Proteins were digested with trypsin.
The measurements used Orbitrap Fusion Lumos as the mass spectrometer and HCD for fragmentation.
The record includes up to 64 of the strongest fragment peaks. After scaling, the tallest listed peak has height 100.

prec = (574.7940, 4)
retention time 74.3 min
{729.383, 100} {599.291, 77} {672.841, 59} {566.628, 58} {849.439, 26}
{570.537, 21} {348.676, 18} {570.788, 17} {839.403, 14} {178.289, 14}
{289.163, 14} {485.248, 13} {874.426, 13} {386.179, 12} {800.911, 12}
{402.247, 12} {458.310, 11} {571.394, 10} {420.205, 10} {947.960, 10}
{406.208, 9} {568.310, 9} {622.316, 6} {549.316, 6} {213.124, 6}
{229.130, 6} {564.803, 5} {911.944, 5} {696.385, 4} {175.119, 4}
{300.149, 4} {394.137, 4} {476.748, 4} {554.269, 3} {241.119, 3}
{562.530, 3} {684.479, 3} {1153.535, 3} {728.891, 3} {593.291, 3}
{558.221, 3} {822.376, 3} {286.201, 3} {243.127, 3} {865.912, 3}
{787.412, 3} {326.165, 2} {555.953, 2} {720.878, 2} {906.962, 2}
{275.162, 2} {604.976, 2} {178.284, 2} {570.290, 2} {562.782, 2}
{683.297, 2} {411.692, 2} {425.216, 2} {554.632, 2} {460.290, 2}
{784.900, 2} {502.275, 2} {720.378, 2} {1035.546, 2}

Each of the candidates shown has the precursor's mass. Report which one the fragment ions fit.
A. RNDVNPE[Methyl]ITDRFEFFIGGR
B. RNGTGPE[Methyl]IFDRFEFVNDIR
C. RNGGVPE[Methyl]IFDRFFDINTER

A; RNDVNPE[Methyl]ITDRFEFFIGGR.

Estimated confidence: 0.90
What each peak is: 175.119 y1, 213.124 internal-PE[Methyl]-CO, 241.119 internal-PE[Methyl], 243.127 b4++, 275.162 y5++, 289.163 y3, 300.149 b5++, 348.676 b6++, 386.179 b3, 402.247 y4, 411.692 b7-NH3++, 420.205 b7++, 476.748 b8++, 485.248 b4, 549.316 y5, 564.803 y9++, 566.628 y14+++, 570.290 prec-H2O++++, 570.537 prec-NH3++++, 570.788 prec-NH3++++ isotope, 599.291 b5, 622.316 y10++, 672.841 y11++, 696.385 y6, 720.378 y12-H2O++, 720.878 y12-H2O++ isotope, 729.383 y12++, 800.911 y13++, 822.376 b7-NH3, 839.403 b7, 849.439 y14++, 865.912 b14-NH3++, 874.426 b14++, 947.960 b15++